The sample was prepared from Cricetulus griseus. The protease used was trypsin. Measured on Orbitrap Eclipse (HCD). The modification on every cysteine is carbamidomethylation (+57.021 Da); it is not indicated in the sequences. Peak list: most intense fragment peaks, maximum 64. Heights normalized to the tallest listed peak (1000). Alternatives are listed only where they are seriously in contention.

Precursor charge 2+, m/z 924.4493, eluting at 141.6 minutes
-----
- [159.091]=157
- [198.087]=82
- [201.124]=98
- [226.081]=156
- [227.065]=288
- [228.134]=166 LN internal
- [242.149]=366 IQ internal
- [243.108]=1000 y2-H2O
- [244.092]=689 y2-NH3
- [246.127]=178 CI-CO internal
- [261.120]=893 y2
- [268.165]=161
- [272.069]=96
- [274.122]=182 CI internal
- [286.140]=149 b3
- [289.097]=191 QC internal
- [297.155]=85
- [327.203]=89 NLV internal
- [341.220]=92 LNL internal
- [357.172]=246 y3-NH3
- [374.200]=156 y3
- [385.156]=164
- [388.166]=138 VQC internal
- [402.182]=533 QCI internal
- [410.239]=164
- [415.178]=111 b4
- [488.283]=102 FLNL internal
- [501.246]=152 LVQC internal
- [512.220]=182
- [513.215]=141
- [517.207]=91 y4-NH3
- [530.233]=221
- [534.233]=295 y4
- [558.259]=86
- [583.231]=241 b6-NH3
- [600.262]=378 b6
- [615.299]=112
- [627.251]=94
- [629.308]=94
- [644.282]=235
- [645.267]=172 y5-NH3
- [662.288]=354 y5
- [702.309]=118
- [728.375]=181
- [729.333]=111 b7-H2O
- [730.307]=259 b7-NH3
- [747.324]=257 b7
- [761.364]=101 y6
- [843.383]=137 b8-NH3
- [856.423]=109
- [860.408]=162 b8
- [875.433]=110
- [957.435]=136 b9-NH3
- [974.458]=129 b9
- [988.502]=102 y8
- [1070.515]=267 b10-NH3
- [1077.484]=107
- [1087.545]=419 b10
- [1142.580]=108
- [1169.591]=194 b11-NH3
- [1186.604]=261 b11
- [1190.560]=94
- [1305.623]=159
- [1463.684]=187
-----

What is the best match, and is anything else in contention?
GDLENAFLNLVQCIQN
Chance of being right: 99%

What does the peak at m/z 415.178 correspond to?
The ion observed at m/z 415.178 is b4. It represents the first 4 residues (GDLE), charge 1+.

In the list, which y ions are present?
y2, y3, y4, y5, y6 and y8.